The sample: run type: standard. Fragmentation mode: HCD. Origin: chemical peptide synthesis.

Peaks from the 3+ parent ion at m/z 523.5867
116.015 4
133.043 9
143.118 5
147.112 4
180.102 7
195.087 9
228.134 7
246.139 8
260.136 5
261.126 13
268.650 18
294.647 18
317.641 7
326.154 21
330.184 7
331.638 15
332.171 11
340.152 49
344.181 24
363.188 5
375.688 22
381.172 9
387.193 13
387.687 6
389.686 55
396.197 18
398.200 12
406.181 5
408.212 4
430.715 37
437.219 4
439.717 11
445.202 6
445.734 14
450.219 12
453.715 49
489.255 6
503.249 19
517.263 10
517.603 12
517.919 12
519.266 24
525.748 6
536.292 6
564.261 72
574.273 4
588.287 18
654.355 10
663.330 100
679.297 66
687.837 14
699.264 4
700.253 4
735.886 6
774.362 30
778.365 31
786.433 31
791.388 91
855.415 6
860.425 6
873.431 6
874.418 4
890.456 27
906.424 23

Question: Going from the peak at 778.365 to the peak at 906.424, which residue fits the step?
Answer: The spacing of 128.059 matches glutamine (Q), whose residue mass is 128.059.

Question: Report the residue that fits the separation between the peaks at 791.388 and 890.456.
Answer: The gap amounts to 99.068; the matching residue is valine (V) at residue mass 99.068.

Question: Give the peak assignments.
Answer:
- 147.112: y1
- 363.188: y3
- 450.219: y4
- 564.261: y5
- 663.330: y6
- 332.171: y6++
- 791.388: y7
- 396.197: y7++
- 890.456: y8
- 445.734: y8++
- 525.748: y9++
- 687.837: y12++
- 195.087: b2
- 406.181: b4
- 519.266: b5
- 260.136: b5++
- 679.297: b6
- 340.152: b6++
- 778.365: b7
- 389.686: b7++
- 906.424: b8
- 453.715: b8++
- 503.249: b9++
- 774.362: y7-NH3
- 387.193: y7-H2O++
- 387.687: y7-NH3++
- 873.431: y8-NH3
- 437.219: y8-NH3++
- 331.638: b6-NH3++
- 381.172: b7-NH3++
- 445.202: b8-NH3++
- 228.134: internal-NL
- 133.043: imm. C(cam)

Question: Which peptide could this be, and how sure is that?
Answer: GHPNLC(cam)VQVNSSEK (confidence 0.99)

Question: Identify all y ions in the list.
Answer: y1, y3, y4, y5, y6, y7, y8, y9 and y12.

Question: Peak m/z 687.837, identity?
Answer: The annotation at m/z 687.837 is y12++, which stands for the last 12 residues (PNLCVQVNSSEK), charge 2+.

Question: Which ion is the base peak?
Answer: Peak at m/z 663.330, assigned y6: the last 6 residues (VNSSEK), charge 1+.